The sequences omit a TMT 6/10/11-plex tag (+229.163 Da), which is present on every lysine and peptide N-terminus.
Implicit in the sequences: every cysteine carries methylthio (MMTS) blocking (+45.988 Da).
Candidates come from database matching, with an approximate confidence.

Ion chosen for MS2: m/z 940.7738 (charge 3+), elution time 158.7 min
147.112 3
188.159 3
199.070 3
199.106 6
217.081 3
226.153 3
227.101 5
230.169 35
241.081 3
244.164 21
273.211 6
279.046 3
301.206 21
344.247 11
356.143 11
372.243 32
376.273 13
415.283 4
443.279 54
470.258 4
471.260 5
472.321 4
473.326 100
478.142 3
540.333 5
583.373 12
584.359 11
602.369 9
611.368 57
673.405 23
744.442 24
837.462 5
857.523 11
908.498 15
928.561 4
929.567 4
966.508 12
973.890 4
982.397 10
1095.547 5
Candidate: AAAPAPEEEM[Oxidation]DECEQALAAEPK
Est. probability: 0.99
Modified residues: oxidation on M10
Theoretical neutral mass: 2819.3069 Da
Explained intensity: 86%
Cleavages seen: 15 of 21
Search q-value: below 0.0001
Observed mass: 2819.300 Da
Stretches of unproven order: P6-E7, M10-Q15
Fragment assignments:
376.273,y1
473.326,y2
602.369,y3
673.405,y4
744.442,y5
857.523,y6
928.561,y7
301.206,b1
372.243,b2
443.279,b3
540.333,b4
611.368,b5
837.462,b7
966.508,b8
1095.547,b9
584.359,y3-H2O
273.211,a1
344.247,a2
415.283,a3
583.373,a5
199.106,int(PE-CO)
227.101,int(PE)
279.046,int(EC)
356.143,int(PEE)
478.142,int(CEQA)
230.169,tag ion
929.567,y7 isotope

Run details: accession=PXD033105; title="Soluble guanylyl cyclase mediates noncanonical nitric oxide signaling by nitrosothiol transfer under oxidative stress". Species listed for the study: Mus musculus and Rattus norvegicus. Proteins digested with trypsin, TMT 10-plex labelled, pooled, high-pH RP fractionated; biotinylated (formerly S-nitrosated) peptides enriched by avidin affinity; nano-LC C18 on Orbitrap, data-dependent CID MS/MS. Digestion: trypsin. The instrument was Q Exactive HF.